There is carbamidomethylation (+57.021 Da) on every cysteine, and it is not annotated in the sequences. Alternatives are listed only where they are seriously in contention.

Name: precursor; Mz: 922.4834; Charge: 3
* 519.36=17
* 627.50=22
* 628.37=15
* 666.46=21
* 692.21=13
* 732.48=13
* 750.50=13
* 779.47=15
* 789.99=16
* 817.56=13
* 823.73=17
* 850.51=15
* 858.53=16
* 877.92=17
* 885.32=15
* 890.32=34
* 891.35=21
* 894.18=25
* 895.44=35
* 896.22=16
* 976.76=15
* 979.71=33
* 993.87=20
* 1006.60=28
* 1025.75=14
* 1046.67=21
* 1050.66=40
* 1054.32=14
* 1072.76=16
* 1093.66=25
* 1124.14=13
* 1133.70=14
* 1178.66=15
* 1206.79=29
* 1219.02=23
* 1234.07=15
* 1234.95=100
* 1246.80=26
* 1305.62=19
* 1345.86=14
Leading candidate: TPVQARPPGAPGGPTTTQAAELFSGEVK with an M+1 precursor (50%); or TPVQ[Deamidated]ARPPGAPGGPTTTQAAELFSGEVK (30%); or anything else (20%)
The 1 Da shift has two readings: isotope or deamidation.
Precursor neutral mass: 2764.428 Da (M+1 peak)
Labelled peaks for the first candidate:
y10 1050.66
y18 2+ 895.44
y9 979.71
y6 666.46
b21 2+ 993.87
y5 519.36
b11 1072.76
y15 2+ 789.99
y7 779.47
y11 1178.66
b7 750.50
b7-H2O or y14-H2O 2+ 732.48

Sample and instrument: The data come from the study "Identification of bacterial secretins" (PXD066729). Protein cleavage by trypsin. Measured on LTQ Orbitrap Elite (CID). The fragment scans are low resolution (about ±0.5 m/z).